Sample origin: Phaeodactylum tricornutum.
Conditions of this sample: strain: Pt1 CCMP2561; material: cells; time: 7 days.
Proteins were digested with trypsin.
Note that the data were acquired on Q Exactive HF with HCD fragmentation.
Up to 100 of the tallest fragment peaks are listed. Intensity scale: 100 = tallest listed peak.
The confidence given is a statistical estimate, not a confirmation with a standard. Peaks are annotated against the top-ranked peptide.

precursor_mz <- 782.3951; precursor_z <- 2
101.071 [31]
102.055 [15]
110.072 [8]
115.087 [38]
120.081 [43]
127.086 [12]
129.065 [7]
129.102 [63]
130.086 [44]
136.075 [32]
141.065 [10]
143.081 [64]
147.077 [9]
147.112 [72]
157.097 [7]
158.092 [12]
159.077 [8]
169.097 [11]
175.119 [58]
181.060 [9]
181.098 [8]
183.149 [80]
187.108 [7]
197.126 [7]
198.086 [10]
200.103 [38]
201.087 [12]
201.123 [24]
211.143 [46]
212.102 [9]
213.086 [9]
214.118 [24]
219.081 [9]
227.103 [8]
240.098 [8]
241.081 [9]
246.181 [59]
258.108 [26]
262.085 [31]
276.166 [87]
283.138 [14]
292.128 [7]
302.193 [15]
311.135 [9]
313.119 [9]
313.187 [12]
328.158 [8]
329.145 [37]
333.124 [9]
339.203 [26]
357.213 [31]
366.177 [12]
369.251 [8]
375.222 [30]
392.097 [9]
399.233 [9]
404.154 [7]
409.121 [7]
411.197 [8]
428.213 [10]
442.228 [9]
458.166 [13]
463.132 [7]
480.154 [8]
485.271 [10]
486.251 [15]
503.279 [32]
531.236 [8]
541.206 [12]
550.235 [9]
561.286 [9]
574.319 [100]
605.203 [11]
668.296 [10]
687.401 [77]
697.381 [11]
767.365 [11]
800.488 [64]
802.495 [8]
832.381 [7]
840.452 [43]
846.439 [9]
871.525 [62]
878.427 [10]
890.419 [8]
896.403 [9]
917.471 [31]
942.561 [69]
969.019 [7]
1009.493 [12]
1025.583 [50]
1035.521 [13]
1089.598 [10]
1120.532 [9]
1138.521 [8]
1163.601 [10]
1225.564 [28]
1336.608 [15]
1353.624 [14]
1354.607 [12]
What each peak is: y5 (574.319); y6 (687.401); y1 (147.112); y9 (942.561); y7 (800.488); b2 (143.081); y1-H2O (129.102); y8 (871.525); y2 (246.181); y1-NH3 (130.086); a2 (115.087); int. AQE (329.145); y4 (503.279); Q immonium (101.071); y3-H2O (357.213); y3 (375.222); b3 (214.118); y4-NH3 (486.251); E immonium (102.055); b5-NH3 (458.166); int. LAQ (313.187); b6-NH3 (605.203); int. AQEV (428.213); y10 (1089.598); y4-H2O (485.271); b4-NH3 (311.135); int. ANM(ox) (333.124); int. LAQE (442.228); b5-CH4SO (411.197); int. ANM(ox)M(ox) (480.154); b4 (328.158); int. AALL (369.251); int. NM(ox)M(ox) (409.121)
Assignment: AAANM(ox)M(ox)AALLAQEVK, very strong, 99%
Modified residues: oxidation on M5 and oxidation on M6; Mass error: -2.6 ppm; Share of listed intensity explained: 48%; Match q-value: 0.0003; Organism: Phaeodactylum tricornutum; Neutral mass: 1562.776 Da; Stretches of unproven order: none